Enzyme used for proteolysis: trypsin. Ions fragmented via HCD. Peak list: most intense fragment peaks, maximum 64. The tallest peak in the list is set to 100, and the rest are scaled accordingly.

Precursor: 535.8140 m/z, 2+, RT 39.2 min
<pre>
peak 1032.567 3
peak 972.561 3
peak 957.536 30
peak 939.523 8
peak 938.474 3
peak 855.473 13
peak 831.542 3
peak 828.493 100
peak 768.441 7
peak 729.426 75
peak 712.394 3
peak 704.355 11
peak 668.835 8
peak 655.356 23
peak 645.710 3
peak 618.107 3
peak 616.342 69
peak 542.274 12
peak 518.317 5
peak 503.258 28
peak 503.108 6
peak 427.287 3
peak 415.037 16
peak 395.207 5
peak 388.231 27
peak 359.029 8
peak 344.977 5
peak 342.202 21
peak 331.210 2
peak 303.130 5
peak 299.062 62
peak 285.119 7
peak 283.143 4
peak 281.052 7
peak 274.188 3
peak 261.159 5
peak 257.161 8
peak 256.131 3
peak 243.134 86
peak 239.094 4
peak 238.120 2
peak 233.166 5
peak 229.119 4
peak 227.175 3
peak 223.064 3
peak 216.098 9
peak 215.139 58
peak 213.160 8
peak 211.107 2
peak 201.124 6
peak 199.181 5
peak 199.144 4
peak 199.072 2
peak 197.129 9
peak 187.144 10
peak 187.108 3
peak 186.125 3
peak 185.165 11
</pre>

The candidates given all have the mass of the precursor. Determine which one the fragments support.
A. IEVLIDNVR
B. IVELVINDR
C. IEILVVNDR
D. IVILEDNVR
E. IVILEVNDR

IEVLIDNVR, candidate A. Tally of matched b and y ions: 9 for A, 5 for B, 4 for C, 5 for D and 3 for E.

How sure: firm
Fragment ions: 185.165 is int. VL-CO, 199.181 is int. LI-CO, 201.124 is int. EV-CO, 211.107 is int. EV-H2O, 213.160 is int. VL, 215.139 is a2, 227.175 is int. LI, 229.119 is int. EV, 243.134 is b2, 257.161 is y2-NH3, 274.188 is y2, 342.202 is b3, 388.231 is y3, 503.258 is y4, 616.342 is y5, 712.394 is y6-NH3, 729.426 is y6, 828.493 is y7, 939.523 is y8-H2O, 957.536 is y8